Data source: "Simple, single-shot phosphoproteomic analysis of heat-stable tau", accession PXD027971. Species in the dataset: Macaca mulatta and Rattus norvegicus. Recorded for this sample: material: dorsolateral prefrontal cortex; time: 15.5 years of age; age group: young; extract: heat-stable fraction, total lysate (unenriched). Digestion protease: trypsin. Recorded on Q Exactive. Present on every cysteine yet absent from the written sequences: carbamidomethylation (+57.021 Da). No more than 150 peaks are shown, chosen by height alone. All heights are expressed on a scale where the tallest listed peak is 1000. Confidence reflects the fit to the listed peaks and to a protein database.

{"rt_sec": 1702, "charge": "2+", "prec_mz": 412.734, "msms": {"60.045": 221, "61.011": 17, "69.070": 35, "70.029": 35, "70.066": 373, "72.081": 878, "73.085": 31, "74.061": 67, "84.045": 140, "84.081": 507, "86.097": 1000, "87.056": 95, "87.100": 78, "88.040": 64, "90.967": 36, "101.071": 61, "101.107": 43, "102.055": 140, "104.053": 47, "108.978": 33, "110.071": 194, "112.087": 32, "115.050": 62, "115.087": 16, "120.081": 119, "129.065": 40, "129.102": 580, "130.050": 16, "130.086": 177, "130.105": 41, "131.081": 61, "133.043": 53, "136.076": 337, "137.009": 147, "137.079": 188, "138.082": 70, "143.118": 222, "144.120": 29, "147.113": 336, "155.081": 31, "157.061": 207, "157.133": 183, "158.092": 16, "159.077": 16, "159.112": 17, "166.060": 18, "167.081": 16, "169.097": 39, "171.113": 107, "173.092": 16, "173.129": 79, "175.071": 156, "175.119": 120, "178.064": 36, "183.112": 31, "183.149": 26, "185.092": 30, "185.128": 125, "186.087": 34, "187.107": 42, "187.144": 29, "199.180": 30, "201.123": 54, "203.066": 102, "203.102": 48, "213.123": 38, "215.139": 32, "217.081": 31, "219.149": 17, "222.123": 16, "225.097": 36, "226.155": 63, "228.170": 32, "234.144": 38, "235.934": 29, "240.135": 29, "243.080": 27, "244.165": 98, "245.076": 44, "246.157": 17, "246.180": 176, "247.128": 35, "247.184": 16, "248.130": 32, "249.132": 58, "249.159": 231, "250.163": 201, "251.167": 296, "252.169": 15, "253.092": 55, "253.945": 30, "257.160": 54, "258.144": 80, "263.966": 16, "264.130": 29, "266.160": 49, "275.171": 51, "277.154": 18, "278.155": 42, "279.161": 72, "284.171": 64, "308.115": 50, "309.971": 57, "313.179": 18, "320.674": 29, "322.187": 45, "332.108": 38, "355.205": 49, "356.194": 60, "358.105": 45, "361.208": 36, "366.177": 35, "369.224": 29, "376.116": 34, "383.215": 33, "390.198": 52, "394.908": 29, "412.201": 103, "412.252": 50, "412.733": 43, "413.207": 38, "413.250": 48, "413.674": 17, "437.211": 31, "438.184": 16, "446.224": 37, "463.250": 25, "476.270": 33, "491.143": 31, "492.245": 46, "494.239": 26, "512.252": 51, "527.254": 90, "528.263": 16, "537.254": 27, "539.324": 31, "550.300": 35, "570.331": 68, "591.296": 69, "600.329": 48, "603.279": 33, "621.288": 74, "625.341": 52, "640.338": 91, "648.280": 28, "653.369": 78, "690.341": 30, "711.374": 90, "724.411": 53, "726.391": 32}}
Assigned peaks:
y1 147.113
y2 275.171
y3 390.198
y4 527.254
y4 2+ 264.130
y5 640.338
y5 2+ 320.674
y6 711.374
y6 2+ 356.194
b2 185.128
b5 550.300
y1-H2O 129.102
y1-NH3 130.086
y2-H2O 257.160
y2-NH3 258.144
a2 157.133
precursor 2+ 412.733
int ALH 322.187
int LHN(deam) 366.177
int ALHN(deam) 437.211
int LHN(deam)Q 494.239
imm. Q-NH3 84.045
imm. K-NH3 84.081
imm. L/I 86.097
imm. Q 101.071
imm. K 101.107
imm. H 110.071
imm. L/I 13C 87.100
y1-H2O 13C 130.105
Top candidate: IALHN(deam)QK, 0.90
Mods: deamidation on N5
Elemental formula: C36H61N11O11
Monoisotopic mass: 823.4552 Da
Cleavages seen: 6 of 6
Observed mass: 823.453 Da